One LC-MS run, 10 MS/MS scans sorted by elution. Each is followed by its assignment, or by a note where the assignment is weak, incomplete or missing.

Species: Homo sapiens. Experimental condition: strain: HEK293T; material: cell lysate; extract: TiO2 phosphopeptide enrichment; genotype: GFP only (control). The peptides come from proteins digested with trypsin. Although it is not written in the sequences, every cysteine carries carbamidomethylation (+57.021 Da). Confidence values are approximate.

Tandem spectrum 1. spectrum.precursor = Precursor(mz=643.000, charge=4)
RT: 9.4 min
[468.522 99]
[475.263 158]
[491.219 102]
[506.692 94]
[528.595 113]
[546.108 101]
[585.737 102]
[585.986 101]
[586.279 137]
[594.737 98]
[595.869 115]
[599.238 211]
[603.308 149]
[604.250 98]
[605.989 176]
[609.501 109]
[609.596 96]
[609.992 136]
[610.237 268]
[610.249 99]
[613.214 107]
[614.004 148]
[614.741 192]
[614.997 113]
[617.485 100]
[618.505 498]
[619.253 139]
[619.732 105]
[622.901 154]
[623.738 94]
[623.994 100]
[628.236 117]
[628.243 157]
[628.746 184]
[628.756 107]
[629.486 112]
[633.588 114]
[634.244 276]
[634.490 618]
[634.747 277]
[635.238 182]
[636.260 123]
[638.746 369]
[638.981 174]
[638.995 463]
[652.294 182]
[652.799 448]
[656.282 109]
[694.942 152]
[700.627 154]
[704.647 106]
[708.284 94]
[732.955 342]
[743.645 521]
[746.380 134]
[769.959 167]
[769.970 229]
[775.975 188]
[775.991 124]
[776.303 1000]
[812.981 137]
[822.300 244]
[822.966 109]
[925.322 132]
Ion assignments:
mz,ion
618.505,prec-H3PO4++++
638.995,prec-NH3++++ 13C
638.746,prec-NH3++++
732.955,y19+++
775.975,y20+++
652.294,y11++
475.263,y4
603.308,y11-H3PO4++
746.380,y7
506.692,b9++
Suggested sequence: NEEDEGHSNSS(ph)PRHS(ph)EAATAQR (prob. 60%); else NEEDEGHS(ph)NSSPRHS(ph)EAATAQR (prob. 10%); else NEEDEGHSNS(ph)SPRHS(ph)EAATAQR (prob. 5%)

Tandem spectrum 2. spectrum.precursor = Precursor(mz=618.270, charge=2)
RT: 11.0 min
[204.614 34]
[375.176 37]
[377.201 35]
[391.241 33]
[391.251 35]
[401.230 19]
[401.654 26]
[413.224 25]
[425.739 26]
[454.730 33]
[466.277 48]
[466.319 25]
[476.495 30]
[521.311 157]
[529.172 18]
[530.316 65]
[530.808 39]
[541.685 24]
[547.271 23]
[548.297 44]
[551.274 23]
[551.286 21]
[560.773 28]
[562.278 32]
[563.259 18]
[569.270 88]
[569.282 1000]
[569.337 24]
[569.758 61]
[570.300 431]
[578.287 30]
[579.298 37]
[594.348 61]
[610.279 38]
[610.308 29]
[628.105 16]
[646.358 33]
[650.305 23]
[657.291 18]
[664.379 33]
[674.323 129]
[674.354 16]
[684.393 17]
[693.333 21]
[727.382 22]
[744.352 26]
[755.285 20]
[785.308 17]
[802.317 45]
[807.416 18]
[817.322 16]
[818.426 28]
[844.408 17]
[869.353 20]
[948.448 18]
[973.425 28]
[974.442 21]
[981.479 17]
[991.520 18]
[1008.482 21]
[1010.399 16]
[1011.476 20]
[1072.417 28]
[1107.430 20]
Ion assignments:
mz,ion
569.282,prec-H3PO4++
802.317,b6
377.201,y3
1072.417,b9-NH3
401.654,b6++
650.305,y6
563.259,y5
Suggested sequence: RY(ph)VSSEGTEK (prob. 65%); else RYVS(ph)SEGTEK (prob. 20%)

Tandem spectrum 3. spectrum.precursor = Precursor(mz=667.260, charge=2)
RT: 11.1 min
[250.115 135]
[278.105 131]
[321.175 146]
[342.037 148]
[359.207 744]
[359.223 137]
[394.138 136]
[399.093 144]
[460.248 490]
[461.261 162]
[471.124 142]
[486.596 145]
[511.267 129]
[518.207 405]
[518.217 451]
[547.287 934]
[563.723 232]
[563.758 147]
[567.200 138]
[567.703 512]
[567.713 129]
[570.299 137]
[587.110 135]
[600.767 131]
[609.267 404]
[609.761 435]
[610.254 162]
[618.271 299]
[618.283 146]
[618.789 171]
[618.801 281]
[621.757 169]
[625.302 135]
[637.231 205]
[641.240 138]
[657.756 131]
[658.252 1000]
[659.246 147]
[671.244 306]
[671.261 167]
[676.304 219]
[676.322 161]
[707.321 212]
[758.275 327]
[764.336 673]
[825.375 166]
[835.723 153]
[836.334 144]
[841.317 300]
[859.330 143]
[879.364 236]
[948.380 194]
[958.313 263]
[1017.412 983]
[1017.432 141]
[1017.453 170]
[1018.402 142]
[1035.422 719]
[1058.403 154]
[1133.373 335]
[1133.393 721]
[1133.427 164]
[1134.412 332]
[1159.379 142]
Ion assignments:
mz,ion
658.252,prec-H2O++
547.287,y5
359.207,y3
1133.393,y10
1035.422,y10-H3PO4
764.336,y7
460.248,y4
518.207,y10-H3PO4++
618.271,prec-H3PO4++
879.364,y8
707.321,y6
948.380,y9-H3PO4
1159.379,b11
567.200,y10++
Suggested sequence: TVSS(ph)DGCSTPSR (prob. 90%); else TVS(ph)SDGCSTPSR (prob. 5%)
Bonds covered: 8 of 11

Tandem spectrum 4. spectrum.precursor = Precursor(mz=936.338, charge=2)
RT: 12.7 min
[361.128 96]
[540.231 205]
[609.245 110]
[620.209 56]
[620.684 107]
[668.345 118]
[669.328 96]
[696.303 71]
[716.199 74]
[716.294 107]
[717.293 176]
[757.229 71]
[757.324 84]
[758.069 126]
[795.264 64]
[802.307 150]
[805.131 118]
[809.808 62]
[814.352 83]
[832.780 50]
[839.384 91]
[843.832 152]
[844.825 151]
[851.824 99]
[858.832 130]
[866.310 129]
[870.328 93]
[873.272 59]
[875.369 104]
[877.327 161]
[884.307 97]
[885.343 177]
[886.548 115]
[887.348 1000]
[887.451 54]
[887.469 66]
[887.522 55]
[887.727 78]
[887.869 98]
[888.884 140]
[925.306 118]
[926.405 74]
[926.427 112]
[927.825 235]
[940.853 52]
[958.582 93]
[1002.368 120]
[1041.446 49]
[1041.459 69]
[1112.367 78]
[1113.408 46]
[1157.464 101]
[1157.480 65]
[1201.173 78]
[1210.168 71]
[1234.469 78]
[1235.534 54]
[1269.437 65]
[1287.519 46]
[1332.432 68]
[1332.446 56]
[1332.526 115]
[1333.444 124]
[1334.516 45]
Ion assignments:
mz,ion
887.348,prec-H3PO4++
927.825,prec-NH3++
540.231,y5
843.832,y16-H3PO4++
926.427,y9
884.307,y16-NH3++
839.384,y8
1234.469,b12-H3PO4
716.199,b6
1332.446,b12
1041.446,y10
Suggested sequence: SM(ox)GS(ph)QEDDSGNKPSSYS (prob. 60%); else S(ph)M(ox)GSQEDDSGNKPSSYS (prob. 25%)

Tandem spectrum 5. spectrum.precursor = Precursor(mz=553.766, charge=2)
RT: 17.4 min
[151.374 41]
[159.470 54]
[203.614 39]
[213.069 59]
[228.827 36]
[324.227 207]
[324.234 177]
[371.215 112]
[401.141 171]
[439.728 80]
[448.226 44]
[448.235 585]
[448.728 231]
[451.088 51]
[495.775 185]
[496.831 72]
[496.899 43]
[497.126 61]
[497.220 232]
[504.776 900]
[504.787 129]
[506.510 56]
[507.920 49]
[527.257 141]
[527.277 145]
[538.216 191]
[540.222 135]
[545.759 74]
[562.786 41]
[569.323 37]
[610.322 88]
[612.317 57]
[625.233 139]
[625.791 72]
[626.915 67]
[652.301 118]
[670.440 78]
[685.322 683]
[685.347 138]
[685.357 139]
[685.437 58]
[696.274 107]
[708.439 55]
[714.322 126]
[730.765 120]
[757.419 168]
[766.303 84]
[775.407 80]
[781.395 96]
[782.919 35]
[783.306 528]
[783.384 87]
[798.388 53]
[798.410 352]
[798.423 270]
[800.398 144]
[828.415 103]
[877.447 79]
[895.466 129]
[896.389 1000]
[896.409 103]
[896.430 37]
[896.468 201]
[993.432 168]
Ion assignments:
mz,ion
896.389,y8
504.776,prec-H3PO4++
685.322,y7-H3PO4
448.235,y9-H3PO4++
783.306,y7
798.410,y8-H3PO4
497.220,y9++
324.227,b3
401.141,y3
993.432,y9
527.257,y5-H3PO4
625.233,y5
895.466,y9-H3PO4
696.274,y6
775.407,b8-H3PO4
569.323,b6
Suggested sequence: LPISASHS(ph)SK (prob. 60%); else LPISASHSS(ph)K (prob. 35%)

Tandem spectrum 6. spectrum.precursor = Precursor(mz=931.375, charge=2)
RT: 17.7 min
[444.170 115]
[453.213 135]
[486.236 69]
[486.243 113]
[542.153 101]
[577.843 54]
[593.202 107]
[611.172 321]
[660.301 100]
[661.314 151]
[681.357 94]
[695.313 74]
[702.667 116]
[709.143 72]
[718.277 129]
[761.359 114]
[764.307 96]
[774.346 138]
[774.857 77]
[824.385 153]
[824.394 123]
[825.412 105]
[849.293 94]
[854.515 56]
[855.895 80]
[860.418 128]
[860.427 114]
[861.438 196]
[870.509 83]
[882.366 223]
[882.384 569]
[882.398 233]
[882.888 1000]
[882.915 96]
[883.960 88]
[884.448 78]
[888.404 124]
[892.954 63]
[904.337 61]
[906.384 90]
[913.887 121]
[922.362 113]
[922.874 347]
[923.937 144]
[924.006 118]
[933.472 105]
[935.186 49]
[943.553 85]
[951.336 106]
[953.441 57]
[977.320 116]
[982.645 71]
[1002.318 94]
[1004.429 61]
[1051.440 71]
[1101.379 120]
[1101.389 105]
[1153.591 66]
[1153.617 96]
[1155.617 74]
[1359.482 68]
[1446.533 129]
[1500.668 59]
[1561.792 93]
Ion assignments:
mz,ion
882.888,prec-H3PO4++ 13C
882.384,prec-H3PO4++
611.172,b6-H3PO4
774.346,y15-H3PO4++
860.418,y8
444.170,b5-H3PO4
761.359,y7
486.243,y4
922.362,prec-H2O++
1101.389,b10
542.153,b5
660.301,y6
1002.318,b9
695.313,y13-H3PO4++
709.143,b6
1153.591,y11
904.337,b9-H3PO4
Suggested sequence: SEASS(ph)S(ph)PPVVTSSSHSR (prob. 90%); else SEAS(ph)SS(ph)PPVVTSSSHSR (prob. 5%)
Bonds covered: 6 of 16

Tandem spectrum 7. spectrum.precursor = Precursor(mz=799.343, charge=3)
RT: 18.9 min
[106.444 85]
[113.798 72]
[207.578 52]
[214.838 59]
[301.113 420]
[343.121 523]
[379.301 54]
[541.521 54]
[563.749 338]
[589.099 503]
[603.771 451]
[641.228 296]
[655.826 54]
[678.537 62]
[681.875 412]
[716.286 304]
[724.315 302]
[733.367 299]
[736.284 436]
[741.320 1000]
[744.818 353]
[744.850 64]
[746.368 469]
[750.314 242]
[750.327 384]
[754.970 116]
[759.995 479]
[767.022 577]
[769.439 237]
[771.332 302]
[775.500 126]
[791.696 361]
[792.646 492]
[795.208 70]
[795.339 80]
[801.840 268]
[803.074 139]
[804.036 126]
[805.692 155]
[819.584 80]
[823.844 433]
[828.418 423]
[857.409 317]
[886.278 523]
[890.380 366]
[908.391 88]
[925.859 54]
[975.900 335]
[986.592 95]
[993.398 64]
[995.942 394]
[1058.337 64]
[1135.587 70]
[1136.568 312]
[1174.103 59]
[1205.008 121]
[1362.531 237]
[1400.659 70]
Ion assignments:
mz,ion
741.320,y22+++
823.844,y15++
301.113,b4-H2O
995.942,y19++
750.327,b9
890.380,b11-H2O
744.818,y13++
908.391,b11
795.339,y14++
Suggested sequence: SSGSSSSGLGTVSNS(ph)PASQRT(ph)PGK (prob. 15%); else SSGSSSSGLGTVS(ph)NS(ph)PASQRTPGK (prob. 15%); else SSGSSSSGLGTVSNS(ph)PAS(ph)QRTPGK (prob. 10%); else SSGSSSSGLGTVSNSPAS(ph)QRT(ph)PGK (prob. 5%)

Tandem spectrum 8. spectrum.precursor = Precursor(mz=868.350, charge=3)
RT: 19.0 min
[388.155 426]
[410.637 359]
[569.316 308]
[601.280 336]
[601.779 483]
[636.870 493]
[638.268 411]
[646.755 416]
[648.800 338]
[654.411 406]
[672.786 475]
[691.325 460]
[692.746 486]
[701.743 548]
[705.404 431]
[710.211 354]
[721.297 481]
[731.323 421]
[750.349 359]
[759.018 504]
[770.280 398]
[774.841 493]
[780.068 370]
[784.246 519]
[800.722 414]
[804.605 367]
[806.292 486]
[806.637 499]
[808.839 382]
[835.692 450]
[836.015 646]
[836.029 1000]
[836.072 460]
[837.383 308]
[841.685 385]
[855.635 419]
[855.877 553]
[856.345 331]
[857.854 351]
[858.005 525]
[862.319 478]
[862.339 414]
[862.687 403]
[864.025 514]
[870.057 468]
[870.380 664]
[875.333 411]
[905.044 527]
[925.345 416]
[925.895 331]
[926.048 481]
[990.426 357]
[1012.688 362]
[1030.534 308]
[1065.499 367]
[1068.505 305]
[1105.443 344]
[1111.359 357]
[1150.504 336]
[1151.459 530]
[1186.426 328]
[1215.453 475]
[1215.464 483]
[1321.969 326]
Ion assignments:
mz,ion
836.029,prec-H3PO4+++ 13C
701.743,b12++
692.746,b12-H2O++
601.779,y10++ 13C
721.297,b13-H3PO4++
1215.453,y21-NH3++
835.692,prec-H3PO4+++
731.323,y6-NH3
862.339,prec-H2O+++
875.333,b8
862.687,prec-NH3+++
770.280,b13++
648.800,y11-H2O++
601.280,y10++
856.345,y14-NH3++
Suggested sequence: RGSQSDEDS(ph)CSLHSQTLSEDER (prob. 20%); else RGSQSDEDSCS(ph)LHSQTLSEDER (prob. 20%); else RGSQS(ph)DEDSCSLHSQTLSEDER (prob. 5%); else TYESGSESGDSDESESKSEQRT(ph)K (prob. 5%)

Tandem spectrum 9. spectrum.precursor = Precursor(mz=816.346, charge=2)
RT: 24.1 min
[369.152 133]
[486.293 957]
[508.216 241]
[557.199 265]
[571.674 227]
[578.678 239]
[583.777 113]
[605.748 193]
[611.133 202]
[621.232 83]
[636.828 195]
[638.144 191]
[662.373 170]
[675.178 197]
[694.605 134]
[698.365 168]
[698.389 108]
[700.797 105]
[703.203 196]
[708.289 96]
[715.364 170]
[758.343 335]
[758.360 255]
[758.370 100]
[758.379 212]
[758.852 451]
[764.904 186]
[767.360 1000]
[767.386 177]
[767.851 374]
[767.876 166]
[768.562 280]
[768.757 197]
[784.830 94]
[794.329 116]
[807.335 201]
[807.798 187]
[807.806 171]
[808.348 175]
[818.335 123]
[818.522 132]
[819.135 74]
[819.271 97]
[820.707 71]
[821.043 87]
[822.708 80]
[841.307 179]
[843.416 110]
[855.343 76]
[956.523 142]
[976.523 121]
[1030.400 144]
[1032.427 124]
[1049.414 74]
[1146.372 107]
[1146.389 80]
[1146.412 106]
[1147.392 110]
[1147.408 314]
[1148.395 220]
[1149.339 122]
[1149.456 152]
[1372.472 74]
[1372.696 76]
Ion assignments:
mz,ion
767.360,prec-H3PO4++
486.293,y4
807.335,prec-H2O++
605.748,y10-H2O++
767.386,y7-H3PO4
698.365,y6
1147.392,b9 13C
1146.389,b9
1372.472,b11
Suggested sequence: RSCFESS(ph)PDPELK (prob. 50%); else RSCFES(ph)SPDPELK (prob. 30%); else RS(ph)CFESSPDPELK (prob. 5%)

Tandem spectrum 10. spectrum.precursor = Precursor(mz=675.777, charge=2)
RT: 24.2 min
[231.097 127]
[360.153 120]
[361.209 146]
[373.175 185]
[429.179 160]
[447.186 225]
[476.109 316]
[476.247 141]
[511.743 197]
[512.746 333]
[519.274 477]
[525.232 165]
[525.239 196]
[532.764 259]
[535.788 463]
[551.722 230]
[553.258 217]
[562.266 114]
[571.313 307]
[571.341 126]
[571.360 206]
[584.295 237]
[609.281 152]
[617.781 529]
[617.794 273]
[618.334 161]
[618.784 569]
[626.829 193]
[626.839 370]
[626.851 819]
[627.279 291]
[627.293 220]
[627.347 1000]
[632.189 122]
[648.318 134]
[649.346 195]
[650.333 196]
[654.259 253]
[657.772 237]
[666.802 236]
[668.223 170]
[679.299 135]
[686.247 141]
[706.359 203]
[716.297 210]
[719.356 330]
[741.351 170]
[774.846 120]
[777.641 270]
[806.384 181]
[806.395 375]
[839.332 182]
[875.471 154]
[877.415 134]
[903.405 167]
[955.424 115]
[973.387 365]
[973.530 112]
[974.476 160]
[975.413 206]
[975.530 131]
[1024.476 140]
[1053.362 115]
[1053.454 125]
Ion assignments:
mz,ion
519.274,y5
973.387,y9
719.356,y7
551.722,y10-H2O++
447.186,b4-H3PO4
511.743,y10-H3PO4++
806.384,y8
361.209,y3
648.318,y6
231.097,b2
632.189,b5
360.153,b3-H2O
562.266,y11-H3PO4++
Suggested sequence: ETFS(ph)SAEGTVDK (prob. 95%)
Bonds covered: 7 of 11
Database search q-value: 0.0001